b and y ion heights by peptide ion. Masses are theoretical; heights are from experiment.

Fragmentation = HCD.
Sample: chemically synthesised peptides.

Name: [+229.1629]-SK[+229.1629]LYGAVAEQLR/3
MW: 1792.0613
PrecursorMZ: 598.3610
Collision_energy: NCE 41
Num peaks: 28
175.119 70 y1+
288.203 9 y2+
317.202 13 b1+
337.734 26 b2++
394.276 23 b3++
416.262 31 y3+
475.807 23 b4++
504.318 46 b5++
539.837 100 b6++
545.304 7 y4+
589.371 74 b7++
616.341 21 y5+
624.889 50 b8++
674.460 4 b2+
689.411 33 b9++
715.410 12 y6+
738.940 8 y11++
753.440 8 b10++
786.447 11 y7+
809.982 8 b11++
843.468 39 y8+
950.608 3 b4+
1006.532 30 y9+
1078.666 7 b6+
1119.616 15 y10+
1177.734 3 b7+
1248.772 2 b8+
1377.814 2 b9+

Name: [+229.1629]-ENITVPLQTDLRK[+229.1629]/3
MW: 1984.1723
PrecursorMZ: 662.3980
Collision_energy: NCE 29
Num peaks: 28
266.692 3 y2++
323.234 100 y3++
359.213 16 b1+
376.276 17 y1+
380.748 3 y4++
431.271 2 y5++
473.256 17 b2+
495.301 2 y6++
586.340 17 b3+
600.369 23 y8++
645.461 11 y3+
649.903 5 y9++
687.387 33 b4+
700.427 11 y10++
756.969 3 y11++
760.488 2 y4+
786.456 42 b5+
805.459 3 b12++
813.991 9 y12++
861.536 2 y5+
883.509 2 b6+
989.594 3 y6+
996.593 5 b7+
1102.678 2 y7+
1199.731 27 y8+
1298.799 3 y9+
1340.726 8 b10+
1399.847 5 y10+

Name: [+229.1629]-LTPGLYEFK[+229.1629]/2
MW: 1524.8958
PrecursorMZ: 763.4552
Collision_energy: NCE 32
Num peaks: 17
343.254 58 b1+
376.276 22 y1+
444.302 79 b2+
523.344 29 y2+
541.808 7 y7++
592.332 7 y8++
598.376 6 b4+
652.387 17 y3+
711.460 12 b5+
815.450 22 y4+
874.524 8 b6+
928.534 7 y5+
985.556 11 y6+
1003.566 15 b7+
1082.608 100 y7+
1150.635 6 b8+
1183.656 33 y8+

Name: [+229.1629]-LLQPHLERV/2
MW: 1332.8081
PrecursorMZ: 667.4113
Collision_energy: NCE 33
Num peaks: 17
274.187 36 y2+
343.254 77 b1+
403.230 6 y3+
409.758 35 b5++
456.338 68 b2+
466.300 14 b6++
516.314 8 y4+
530.821 26 b7++
584.397 100 b3+
608.872 57 b8++
653.373 11 y5+
750.426 86 y6+
818.509 17 b5+
878.484 25 y7+
931.593 7 b6+
991.568 51 y8+
1060.635 18 b7+

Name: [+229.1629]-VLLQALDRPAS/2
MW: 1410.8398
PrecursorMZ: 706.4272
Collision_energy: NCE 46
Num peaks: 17
177.087 3 y2+
274.140 31 y3+
329.239 100 b1+
430.241 58 y4+
442.323 94 b2+
545.268 5 y5+
555.407 60 b3+
569.861 2 b8++
658.352 4 y6+
683.465 50 b4+
729.389 8 y7+
754.502 22 b5+
857.448 4 y8+
867.586 3 b6+
970.532 6 y9+
982.613 7 b7+
1083.616 8 y10+

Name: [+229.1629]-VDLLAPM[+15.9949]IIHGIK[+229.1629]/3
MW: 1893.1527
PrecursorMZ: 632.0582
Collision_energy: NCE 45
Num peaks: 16
329.239 9 b1+
342.224 19 y4++
376.276 47 y1+
398.766 1 y5++
444.266 65 b2+
489.360 20 y2+
546.381 84 y3+
557.350 68 b3+
670.434 81 b4+
683.440 36 y4+
741.471 100 b5+
796.524 7 y5+
838.524 7 b6+
909.608 2 y6+
985.559 5 b7+
1098.643 1 b8+

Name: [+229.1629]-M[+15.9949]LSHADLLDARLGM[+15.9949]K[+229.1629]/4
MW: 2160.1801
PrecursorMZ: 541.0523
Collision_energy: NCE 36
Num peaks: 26
347.212 5 y4++
357.694 52 b4++
376.276 21 y1+
377.206 15 b1+
393.212 15 b5++
450.726 100 b6++
459.597 2 y10+++
460.781 95 y6++
490.290 21 b2+
507.268 21 b7++
518.295 29 y7++
523.311 3 y2+
528.962 11 y12+++
563.810 3 b8++
574.837 37 y8++
577.322 50 b3+
580.333 15 y3+
621.323 21 b9++
631.379 39 y9++
688.892 60 y10++
693.417 34 y4+
714.381 6 b4+
724.411 53 y11++
785.418 2 b5+
792.940 3 y12++
836.456 6 y13++